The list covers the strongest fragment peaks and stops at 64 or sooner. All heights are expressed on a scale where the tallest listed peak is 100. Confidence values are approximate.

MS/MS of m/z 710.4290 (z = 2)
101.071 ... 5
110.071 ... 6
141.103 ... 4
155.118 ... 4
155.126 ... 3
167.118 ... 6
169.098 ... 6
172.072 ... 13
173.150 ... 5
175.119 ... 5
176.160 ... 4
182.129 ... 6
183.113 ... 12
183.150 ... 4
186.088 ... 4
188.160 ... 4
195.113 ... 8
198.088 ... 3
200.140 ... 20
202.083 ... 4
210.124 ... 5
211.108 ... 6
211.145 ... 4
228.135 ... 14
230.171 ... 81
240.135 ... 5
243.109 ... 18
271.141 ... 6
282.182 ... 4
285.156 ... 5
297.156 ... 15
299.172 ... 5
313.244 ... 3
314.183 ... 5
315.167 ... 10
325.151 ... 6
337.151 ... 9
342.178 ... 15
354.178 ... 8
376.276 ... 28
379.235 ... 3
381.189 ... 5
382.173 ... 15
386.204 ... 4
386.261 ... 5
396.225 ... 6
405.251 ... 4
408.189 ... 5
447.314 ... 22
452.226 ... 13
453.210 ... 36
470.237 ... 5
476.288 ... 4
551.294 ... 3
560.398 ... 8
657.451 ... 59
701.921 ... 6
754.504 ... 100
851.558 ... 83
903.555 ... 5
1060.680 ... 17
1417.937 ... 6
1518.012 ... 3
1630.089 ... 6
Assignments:
m/z 101.071: a1
m/z 167.118: internal-PP-CO
m/z 172.072: internal-GN
m/z 183.150: internal-PL-CO
m/z 186.088: internal-NA
m/z 195.113: internal-PP
m/z 200.140: a2
m/z 210.124: b2-H2O
m/z 211.108: b2-NH3
m/z 211.145: internal-PL
m/z 228.135: b2
m/z 230.171: whole tag
m/z 243.109: internal-GNA
m/z 271.141: internal-VGN
m/z 282.182: internal-PLA
m/z 285.156: b3
m/z 342.178: internal-VGNA
m/z 376.276: y1
m/z 379.235: internal-PPLA
m/z 381.189: b4-H2O
m/z 382.173: b4-NH3
m/z 405.251: internal-PPPL
m/z 447.314: y2
m/z 452.226: b5-H2O
m/z 453.210: b5-NH3
m/z 470.237: b5
m/z 476.288: internal-PPPLA
m/z 551.294: b6-H2O
m/z 560.398: y3
m/z 657.451: y4
m/z 701.921: prec-NH3²⁺
m/z 754.504: y5
m/z 851.558: y6
Putative IDs: {"QVGNAVPPPLAK(+229.16)": 0.99}
Monoisotopic mass: 1418.8448 Da
Explained intensity: 76%
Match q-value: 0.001
From protein: DNA (cytosine-5)-methyltransferase 1 (DNMT1, P26358)
Residues: 1575-1586
Protein's organism: Homo sapiens
Measured neutral mass: 1418.843 Da

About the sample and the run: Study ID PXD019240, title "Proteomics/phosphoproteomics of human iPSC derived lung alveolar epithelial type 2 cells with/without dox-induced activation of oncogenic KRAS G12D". Material from Homo sapiens was analysed. Sample conditions: strain: iPSC line with NKX2-1 GFP and SFTPC tdTomato reporters; material: iPSC-derived alveolar epithelial type 2 cells; genotype: doxycycline-inducible KRAS G12D in AAVS1; extract: whole proteome; tmt mix: doxycycline vs vehicle. For digestion, trypsin was used. The mass spectrometer used for acquisition was Q Exactive HF-X. Where isotope peaks gave a fragment's charge, it was converted to its singly charged m/z.